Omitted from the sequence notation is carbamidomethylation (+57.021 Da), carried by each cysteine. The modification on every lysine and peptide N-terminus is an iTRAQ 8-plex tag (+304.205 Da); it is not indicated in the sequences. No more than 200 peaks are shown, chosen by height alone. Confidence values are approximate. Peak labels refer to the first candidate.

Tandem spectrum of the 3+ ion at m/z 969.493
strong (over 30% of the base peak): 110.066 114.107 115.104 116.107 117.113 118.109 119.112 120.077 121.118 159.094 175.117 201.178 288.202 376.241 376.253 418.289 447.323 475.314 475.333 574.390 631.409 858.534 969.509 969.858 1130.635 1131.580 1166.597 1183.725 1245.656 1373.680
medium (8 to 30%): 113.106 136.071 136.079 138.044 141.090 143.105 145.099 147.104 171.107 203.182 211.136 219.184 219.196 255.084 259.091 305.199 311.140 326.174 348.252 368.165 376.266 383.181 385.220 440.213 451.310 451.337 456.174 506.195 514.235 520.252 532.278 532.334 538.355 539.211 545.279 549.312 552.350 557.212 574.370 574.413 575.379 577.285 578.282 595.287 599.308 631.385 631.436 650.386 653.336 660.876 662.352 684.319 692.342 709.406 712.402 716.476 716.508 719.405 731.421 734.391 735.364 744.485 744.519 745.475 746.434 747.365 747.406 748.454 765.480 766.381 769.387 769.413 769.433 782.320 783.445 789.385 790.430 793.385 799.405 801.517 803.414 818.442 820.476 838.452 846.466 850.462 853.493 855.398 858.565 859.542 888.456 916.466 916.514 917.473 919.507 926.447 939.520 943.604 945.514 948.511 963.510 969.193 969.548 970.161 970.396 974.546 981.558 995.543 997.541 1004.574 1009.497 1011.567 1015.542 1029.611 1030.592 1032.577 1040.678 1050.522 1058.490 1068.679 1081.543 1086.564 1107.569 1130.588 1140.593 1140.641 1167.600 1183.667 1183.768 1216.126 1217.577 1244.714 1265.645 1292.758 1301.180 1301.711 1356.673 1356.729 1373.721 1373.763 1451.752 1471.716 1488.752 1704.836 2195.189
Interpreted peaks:
175.117  y1
288.202  y2
549.312  y4
769.387  y6
916.466  y7
1130.588  y9
1373.680  y11
793.385  y13++
1216.126  y22++
1265.645  y23++
376.253  b1
475.314  b2
574.390  b3
631.409  b4
744.485  b5
801.517  b6
858.534  b7
1068.679  b9
660.876  b11++
709.406  b12++
888.456  b15++
995.543  b17++
385.220  y3-NH3
532.278  y4-NH3
1356.673  y11-NH3
1704.836  y14-H2O
348.252  a1
447.323  a2
1040.678  a9
963.510  parent-NH3+++
456.174  int PDQN[Deamidated]
113.106  tag reporter
114.107  tag reporter
115.104  tag reporter
116.107  tag reporter
117.113  tag reporter
118.109  tag reporter
119.112  tag reporter
121.118  tag reporter
859.542  b7 isotope
917.473  y7 isotope
Putative peptide: AVVGIGGPLDHPDQN[Deamidated]TLFGYFNIR with an M+1 precursor - 80%; or AVVGIGGPLDHPDQ[Deamidated]NTLFGYFNIR with an M+1 precursor - 5%
Source protein: Uncharacterized protein (Ahy_B05g074259, A0A444YYC7); Position in protein: 140-163; Taxon: Arachis hypogaea; Neutral mass: 2905.457 Da (M+1 peak)

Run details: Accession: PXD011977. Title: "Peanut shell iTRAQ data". Species: Arachis hypogaea. Conditions of this sample: run type: fraction series; material: shell; extract: high-pH reversed-phase peptide fraction; itraq channels: mixed treatment conditions. The protease here was trypsin. Instrument: TripleTOF 5600.